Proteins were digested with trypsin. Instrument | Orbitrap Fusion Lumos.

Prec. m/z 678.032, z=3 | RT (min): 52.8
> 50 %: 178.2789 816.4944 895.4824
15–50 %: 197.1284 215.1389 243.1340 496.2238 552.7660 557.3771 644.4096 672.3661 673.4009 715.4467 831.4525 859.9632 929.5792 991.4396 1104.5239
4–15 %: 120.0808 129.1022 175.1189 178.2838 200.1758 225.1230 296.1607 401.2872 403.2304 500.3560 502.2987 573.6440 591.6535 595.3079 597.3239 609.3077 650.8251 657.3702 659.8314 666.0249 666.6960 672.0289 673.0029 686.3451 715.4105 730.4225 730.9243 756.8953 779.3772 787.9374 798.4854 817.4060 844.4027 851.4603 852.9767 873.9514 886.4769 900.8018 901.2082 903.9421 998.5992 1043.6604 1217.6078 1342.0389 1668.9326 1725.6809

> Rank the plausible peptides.
#1 EIAGSDNPHLGLLNVVVER | very strong, 99%

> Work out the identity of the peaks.
175.1189 y1, 403.2304 y3, 502.2987 y4, 715.4105 y6, 998.5992 y9, 673.4009 y12^2+, 730.4225 y13^2+, 787.9374 y14^2+, 831.4525 y15^2+, 859.9632 y16^2+, 573.6440 y16^3+, 895.4824 y17^2+, 597.3239 y17^3+, 243.1340 b2, 886.4769 y17-H2O^2+, 225.1230 b2-H2O, 296.1607 b3-H2O, 650.8251 b13-NH3^2+, 756.8953 b15-H2O^2+, 215.1389 a2, 672.0289 precursor-H2O^3+, 672.3661 precursor-H2O^3+ 13C, 730.9243 y13^2+ 13C
Looks chimeric with: ATKGEEDLM(ox)IITASGVLIR, charge 3, m/z 678.37; its peaks: 401.2872 y3, 500.3560 y4, 557.3771 y5, 644.4096 y6, 715.4467 y7, 816.4944 y8, 844.4027 b8, 929.5792 y9, 991.4396 b9, 1104.5239 b10, 1217.6078 b11